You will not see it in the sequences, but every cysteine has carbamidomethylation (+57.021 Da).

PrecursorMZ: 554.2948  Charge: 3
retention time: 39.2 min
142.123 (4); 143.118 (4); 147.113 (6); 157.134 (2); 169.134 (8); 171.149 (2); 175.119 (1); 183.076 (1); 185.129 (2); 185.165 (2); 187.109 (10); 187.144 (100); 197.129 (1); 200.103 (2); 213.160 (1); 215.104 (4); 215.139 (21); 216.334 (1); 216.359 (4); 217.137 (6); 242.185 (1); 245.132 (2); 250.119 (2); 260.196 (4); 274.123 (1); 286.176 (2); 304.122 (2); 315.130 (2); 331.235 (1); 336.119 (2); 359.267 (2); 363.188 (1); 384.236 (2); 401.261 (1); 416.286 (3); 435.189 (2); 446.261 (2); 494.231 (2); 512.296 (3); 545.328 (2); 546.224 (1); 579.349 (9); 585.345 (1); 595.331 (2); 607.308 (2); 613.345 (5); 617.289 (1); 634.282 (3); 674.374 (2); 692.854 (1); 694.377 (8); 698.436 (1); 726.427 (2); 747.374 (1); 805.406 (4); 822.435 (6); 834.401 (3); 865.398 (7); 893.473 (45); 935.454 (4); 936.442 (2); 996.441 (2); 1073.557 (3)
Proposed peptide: RQVQTLTCEVDALK (0.90)
PTMs: only the fixed ones | Theoretical neutral mass: 1659.8614 Da | Explained intensity: 12% | Cleavages seen: 11 of 13 | Organism: Bos taurus | Neutral mass: 1659.863 Da | Order not fixed by the main ion series: R1-V3
Ion assignments:
y1: 147.11
b5: 613.35
y8: 935.45
y2: 260.20
y7: 834.40
b4: 512.30
b5-H2O: 595.33
y6: 674.37
b6: 726.43
b3: 384.24
y4: 446.26
y5: 545.33
y3: 331.24
y2-H2O: 242.19
a5: 585.35
a6: 698.44
Another precursor seems to contribute: TIAQDYGVLK (2+, m/z 554.31): b2 215.14, b3 286.18, y3 359.27, y4 416.29, y5 579.35, y6 694.38, y7 822.44, y8 893.47

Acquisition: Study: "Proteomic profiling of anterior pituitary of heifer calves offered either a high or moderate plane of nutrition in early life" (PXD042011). Organism(s): Bos taurus. Recorded for this sample: material: anterior pituitary; time: 21 weeks of age. The peptides come from proteins digested with trypsin. The spectra come from Q Exactive HF, and fragmentation was by HCD.